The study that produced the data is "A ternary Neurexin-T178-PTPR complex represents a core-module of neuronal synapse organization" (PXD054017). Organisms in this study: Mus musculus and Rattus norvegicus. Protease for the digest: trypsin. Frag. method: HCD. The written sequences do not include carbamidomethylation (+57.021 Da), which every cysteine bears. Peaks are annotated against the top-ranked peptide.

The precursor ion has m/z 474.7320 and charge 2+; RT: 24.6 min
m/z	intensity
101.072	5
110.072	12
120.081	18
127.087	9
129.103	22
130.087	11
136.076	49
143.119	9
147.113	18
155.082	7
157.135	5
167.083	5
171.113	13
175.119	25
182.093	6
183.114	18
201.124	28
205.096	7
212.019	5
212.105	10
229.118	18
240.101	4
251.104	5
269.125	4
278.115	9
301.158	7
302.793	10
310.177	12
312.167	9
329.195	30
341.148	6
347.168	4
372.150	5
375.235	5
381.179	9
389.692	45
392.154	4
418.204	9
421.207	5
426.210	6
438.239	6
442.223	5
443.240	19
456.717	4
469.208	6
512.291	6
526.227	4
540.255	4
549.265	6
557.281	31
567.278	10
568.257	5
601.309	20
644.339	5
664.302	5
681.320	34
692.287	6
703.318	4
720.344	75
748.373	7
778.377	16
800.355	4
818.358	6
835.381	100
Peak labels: 175.119: y1 +R; 329.195: y3 +PG; 443.240: y4 +N; 557.281: y5 +N; 720.344: y6 +Y; 835.381: y7 +D; 229.118: b2 +ID; 312.167: y3-NH3; 426.210: y4-NH3; 540.255: y5-NH3; 703.318: y6-NH3; 818.358: y7-NH3; 201.124: a2; 127.087: internal PG-CO; 155.082: internal PG; 212.105: internal NP; 269.125: internal NPG; 278.115: internal YN; 136.076: imm Y
ID: IDYNNPGR
Confidence: high, 99%
Also possible: none found
Mods: none
Elemental formula: C40H61N13O14
Calculated monoisotopic mass: 947.4461 Da
Intensity explained: 51%
Backbone bonds with an ion: 6 of 7
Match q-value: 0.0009
Measured neutral mass: 947.449 Da